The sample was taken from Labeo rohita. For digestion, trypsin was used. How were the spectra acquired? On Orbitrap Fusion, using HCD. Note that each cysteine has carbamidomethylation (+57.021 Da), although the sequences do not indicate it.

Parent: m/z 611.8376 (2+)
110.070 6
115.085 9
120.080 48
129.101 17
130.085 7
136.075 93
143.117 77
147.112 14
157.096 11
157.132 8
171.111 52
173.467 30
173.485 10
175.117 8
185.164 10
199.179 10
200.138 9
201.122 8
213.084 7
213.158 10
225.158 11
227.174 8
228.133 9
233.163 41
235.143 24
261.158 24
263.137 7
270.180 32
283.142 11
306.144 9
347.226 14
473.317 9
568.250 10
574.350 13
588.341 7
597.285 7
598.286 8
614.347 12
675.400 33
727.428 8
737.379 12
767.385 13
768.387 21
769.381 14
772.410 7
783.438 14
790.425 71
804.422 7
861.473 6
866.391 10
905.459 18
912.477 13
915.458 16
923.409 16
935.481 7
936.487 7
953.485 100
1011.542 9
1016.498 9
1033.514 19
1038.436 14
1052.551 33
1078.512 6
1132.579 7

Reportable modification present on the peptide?
No, none.

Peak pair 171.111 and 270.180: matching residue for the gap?
The gap is 99.069, which matches valine (V), residue mass 99.068.

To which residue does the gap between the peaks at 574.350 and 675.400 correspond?
The residue mass of threonine (T) is 101.048, which matches the gap of 101.050.

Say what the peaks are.
953.485 = y9 | 136.075 = imm Y | 143.117 = a2 | 790.425 = y8 | 171.111 = b2 | 675.400 = y7 | 1052.551 = y10 | 270.180 = b3 | 235.143 = int VY-CO | 129.101 = y1-H2O | 147.112 = y1 | 347.226 = y3 | 574.350 = y6 | 185.164 = int IV-CO | 213.158 = int IV | 228.133 = int GGL | 201.122 = int LS | 130.085 = y1-NH3 | 936.487 = y9-H2O iso1 | 263.137 = int VY | 772.410 = y8-H2O | 935.481 = y9-H2O

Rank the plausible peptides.
GIVYDTGGLSIK (0.99)

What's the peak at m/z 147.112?
The ion observed at m/z 147.112 is y1. It represents the last residue (K), charge 1+.

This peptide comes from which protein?
Putative aminopeptidase NPEPL1 (ROHU_020110, A0A498MZQ6), residues 231 to 242 (shared; other genes: 1).

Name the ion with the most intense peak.
The ion y9 accounts for m/z 953.485: the last 9 residues (YDTGGLSIK), charge 1+.

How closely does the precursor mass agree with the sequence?
Expected m/z 611.8375; deviation +0.1 ppm.